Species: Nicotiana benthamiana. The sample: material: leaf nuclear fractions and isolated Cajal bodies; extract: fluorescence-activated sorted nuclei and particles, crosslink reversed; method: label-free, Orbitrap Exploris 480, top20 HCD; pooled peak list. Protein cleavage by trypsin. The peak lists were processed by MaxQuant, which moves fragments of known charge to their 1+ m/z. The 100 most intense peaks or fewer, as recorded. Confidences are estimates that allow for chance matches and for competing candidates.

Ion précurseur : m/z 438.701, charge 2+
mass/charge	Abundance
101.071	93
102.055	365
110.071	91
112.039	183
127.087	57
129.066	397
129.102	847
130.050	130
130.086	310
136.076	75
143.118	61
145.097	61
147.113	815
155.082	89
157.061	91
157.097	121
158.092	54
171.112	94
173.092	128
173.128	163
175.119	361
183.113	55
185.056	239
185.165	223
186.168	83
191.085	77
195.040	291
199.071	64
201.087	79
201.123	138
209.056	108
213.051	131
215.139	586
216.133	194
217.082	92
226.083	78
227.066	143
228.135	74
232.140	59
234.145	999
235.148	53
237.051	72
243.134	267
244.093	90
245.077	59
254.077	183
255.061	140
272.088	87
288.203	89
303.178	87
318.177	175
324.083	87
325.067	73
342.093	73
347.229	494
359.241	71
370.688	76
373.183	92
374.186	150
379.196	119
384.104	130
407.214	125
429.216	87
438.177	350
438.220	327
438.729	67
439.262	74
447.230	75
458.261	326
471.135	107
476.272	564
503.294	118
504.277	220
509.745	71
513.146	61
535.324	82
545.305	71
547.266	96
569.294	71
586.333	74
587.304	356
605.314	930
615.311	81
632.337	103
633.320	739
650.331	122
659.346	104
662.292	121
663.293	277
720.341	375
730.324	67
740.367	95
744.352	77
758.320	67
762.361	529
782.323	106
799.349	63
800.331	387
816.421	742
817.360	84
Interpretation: [Acetyl]-NDEELSK
Probability correct: 0.80
Measured neutral mass: 875.387 Da
Explained peaks:
y1	147.113
y2	234.145
y3	347.229
y4	476.272
y5	605.314
y6	720.341
b1	157.061
b2	272.088
y1-H2O	129.102
y1-NH3	130.086
y2-H2O	216.133
y4-H2O	458.261
y5-H2O	587.304
b2-H2O	254.077
b2-NH3	255.061
b3-NH3	384.104
b4-NH3	513.146
a1	129.066
a2	244.093
imm. E	102.055
y2 13C	235.148